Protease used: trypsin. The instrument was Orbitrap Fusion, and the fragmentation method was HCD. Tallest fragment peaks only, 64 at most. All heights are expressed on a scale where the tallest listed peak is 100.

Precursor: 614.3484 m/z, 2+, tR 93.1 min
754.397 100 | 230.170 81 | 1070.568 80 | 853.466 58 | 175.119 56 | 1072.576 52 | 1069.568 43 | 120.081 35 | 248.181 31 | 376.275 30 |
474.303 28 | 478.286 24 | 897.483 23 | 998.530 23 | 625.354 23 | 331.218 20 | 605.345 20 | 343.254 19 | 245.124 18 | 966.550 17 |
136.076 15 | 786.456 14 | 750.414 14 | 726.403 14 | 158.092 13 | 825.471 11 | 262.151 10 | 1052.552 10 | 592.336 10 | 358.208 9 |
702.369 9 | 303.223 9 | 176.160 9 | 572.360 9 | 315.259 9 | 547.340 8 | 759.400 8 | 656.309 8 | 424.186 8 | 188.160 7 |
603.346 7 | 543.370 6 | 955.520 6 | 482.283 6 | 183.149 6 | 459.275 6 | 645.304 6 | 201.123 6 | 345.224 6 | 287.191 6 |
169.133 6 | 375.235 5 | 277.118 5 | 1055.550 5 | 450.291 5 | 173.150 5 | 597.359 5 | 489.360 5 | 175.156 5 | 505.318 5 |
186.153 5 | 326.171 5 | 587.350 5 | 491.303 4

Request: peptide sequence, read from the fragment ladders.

The precursor ion at m/z 614.3484 carries charge 2+, so its neutral mass is 1226.682 Da.

y ions in order from the C-terminus, measured from water plus a proton (19.018):
y1 175.119: +156.101 = R
y2 262.151: +87.032 = S
y3 375.235: +113.084 = L/I
y4 474.303: +99.068 = V
y5 603.346: +129.043 = E
y6 750.414: +147.068 = F
y7 897.483: +147.069 = F
From the last y ion to the whole peptide (MH+): 330.21 = T with the terminal +229.16

b-ion ladder, read starting at the N-terminus, from a single proton (1.007):
b1 331.218: +330.211 = T with the terminal +229.16
b2 478.286: +147.068 = F
b3 625.354: +147.068 = F
b4 754.397: +129.043 = E
b5 853.466: +99.069 = V
b6 966.550: +113.084 = L/I
The gap from the last b ion to the whole peptide (MH+, less water) is 243.13, which corresponds to possibly R + S

Record: peptide (tmt)-TFFEVLSR, matched; mass 1226.686 Da, calculated. The mass differences alone cannot distinguish L from I.

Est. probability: 0.99
Peak identities:
F immonium: 120.081
y1-NH3: 158.092
y1: 175.119
LS internal: 201.123
cleaved tag: 230.170
y2-NH3: 245.124
y2: 262.151
FE internal: 277.118
a1: 303.223
b1: 331.218
y3-NH3: 358.208
y3: 375.235
FFE internal: 424.186
a2: 450.291
y4: 474.303
b2: 478.286
a3: 597.359
y5: 603.346
p-H2O^2: 605.345
b3: 625.354
a4: 726.403
y6: 750.414
b4: 754.397
a5: 825.471
b5: 853.466
y7: 897.483
b6: 966.550
Looks chimeric with: (tmt)-TGAIVDVPVGDELLGR, charge 3, m/z 614.02; its peaks: y3 345.224, b3 459.275, b4 572.360, y5 587.350, y7 759.400, b6 786.456, y9 955.520